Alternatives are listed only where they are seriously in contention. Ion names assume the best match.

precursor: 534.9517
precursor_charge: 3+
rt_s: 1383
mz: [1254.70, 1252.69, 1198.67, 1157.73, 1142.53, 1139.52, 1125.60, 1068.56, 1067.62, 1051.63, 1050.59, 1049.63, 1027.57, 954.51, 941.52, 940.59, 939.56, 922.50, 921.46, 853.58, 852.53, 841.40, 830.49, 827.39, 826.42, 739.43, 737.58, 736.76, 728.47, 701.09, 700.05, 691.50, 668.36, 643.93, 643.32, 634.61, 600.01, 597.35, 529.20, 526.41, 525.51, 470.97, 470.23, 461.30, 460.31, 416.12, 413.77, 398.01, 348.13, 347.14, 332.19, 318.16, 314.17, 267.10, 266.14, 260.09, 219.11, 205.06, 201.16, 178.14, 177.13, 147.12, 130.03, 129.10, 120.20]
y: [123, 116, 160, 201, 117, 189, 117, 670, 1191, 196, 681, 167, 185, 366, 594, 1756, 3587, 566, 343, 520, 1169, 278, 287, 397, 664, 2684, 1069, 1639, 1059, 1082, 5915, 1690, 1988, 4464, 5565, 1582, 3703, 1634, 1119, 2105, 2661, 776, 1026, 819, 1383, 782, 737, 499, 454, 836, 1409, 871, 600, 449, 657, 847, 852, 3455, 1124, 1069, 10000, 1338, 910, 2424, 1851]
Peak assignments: 177.13 -> a2 | 700.05 -> y13^2 | 643.32 -> y12^2 | 600.01 -> y11^2 | 939.56 -> y9 | 205.06 -> b2 | 739.43 -> y7 | 525.51 -> y10-18^2 | 129.10 -> y1-18 | 668.36 -> y6 | 120.20 -> imm. F | 940.59 -> y9 isotope | 597.35 -> y5 | 332.19 -> y3 | 460.31 -> y4 | 147.12 -> y1 | 1067.62 -> y10 | 852.53 -> y8 | 529.20 -> precursor-18^3 | 470.23 -> y9^2 | 318.16 -> b3 | 1050.59 -> y10-17 | 1068.56 -> y10 isotope | 922.50 -> y9-17 | 853.58 -> y8 isotope | 921.46 -> y9-18 | 1051.63 -> y10-17 isotope | 1198.67 -> y11
Likeliest peptide: GFLSMQSLAAHKGQK
Probability correct: 99%
Modifications: none | Precursor mass error: -1.0 ppm | Residues whose order the peaks leave open: G1-F2, G13-Q14

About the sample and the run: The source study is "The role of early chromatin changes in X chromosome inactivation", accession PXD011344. The sample was sourced from Mus musculus. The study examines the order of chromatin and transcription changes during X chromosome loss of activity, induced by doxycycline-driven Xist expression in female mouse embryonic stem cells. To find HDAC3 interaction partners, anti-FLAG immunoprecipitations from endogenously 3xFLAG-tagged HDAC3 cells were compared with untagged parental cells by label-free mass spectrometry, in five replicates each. Nuclear extracts, anti-FLAG M2 magnetic bead IP, on-bead trypsin/LysC digestion, C18 StageTip desalting; nano-LC on 50 cm C18 column, 100 min gradient, Orbitrap Fusion with HCD fragmentation and ion trap MS2; label-free quantification. The sample: strain: TX1072 female embryonic stem cell line or derived clone; material: embryonic stem cell nuclear extract; extract: anti-FLAG immunoprecipitation, on-bead digest. Peptides were produced with trypsin as the protease. The spectra come from Orbitrap Fusion, and fragmentation was by HCD. Fragment m/z values are accurate only to about 0.5.